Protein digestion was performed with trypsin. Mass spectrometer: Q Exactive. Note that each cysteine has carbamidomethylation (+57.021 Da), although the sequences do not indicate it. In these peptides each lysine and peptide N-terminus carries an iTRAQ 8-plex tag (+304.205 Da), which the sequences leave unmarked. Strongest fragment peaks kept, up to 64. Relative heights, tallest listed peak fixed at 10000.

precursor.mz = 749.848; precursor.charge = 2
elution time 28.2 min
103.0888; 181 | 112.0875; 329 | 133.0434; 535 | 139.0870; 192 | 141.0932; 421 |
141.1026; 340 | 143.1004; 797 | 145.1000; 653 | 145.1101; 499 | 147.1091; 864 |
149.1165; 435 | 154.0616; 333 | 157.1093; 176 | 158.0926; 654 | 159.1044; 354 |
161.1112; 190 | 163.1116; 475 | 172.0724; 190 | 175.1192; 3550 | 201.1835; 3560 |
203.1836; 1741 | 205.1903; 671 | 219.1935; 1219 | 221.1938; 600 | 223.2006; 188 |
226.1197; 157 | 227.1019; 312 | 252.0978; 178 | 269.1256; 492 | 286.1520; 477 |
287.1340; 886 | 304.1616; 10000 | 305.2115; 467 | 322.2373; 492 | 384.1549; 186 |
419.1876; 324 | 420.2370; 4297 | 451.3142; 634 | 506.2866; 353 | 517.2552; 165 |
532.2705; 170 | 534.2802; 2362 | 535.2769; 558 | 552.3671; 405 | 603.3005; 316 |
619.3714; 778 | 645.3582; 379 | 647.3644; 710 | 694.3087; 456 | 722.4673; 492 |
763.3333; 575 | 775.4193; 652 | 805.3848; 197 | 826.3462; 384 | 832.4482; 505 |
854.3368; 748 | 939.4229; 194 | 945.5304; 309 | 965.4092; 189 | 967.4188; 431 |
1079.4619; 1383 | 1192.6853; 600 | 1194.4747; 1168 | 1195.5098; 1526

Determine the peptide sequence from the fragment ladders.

At charge 2+, a precursor m/z of 749.848 gives a neutral mass of 1497.681 Da.

y ladder as read from the C-terminus, with water plus a proton (19.018) as the base:
y1 175.1192: +156.1014 = R
y2 304.1616: +129.0424 = E
y3 419.1876: +115.0260 = D
y4 532.2705: +113.0829 = L/I
y5 645.3582: +113.0877 = L/I
y6 805.3848: +160.0266 = C(+57.02)
y7 965.4092: +160.0244 = C(+57.02)
y8 1079.4619: +114.0527 = N
Intact peptide (MH+) less the final y ion: 419.23 = D with the terminal +304.21

The b-ion series, read from the N-terminus, with a start of 1.007 (one proton):
b1 420.2370: +419.2297 = D with the terminal +304.21
b2 534.2802: +114.0432 = N
b3 694.3087: +160.0285 = C(+57.02)
b4 854.3368: +160.0281 = C(+57.02)
b5 967.4188: +113.0820 = L/I

Answer: the peptide is DNCCILDER, with calculated mass 1497.686 Da. The ladders do not distinguish L from I.

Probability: 0.99
Ion assignments: y1 (175.1192), y2 (304.1616), y3 (419.1876), y4 (532.2705), y5 (645.3582), y6 (805.3848), y7 (965.4092), y8 (1079.4619), b1 (420.2370), b2 (534.2802), b3 (694.3087), b4 (854.3368), b5 (967.4188), y1-H2O (157.1093), y1-NH3 (158.0926), y2-H2O (286.1520), y2-NH3 (287.1340), b2-NH3 (517.2552), a2 (506.2866), a4 (826.3462), a5 (939.4229), imm(R-NH3) (112.0875), imm(C(cam)) (133.0434), intact tag (305.2115)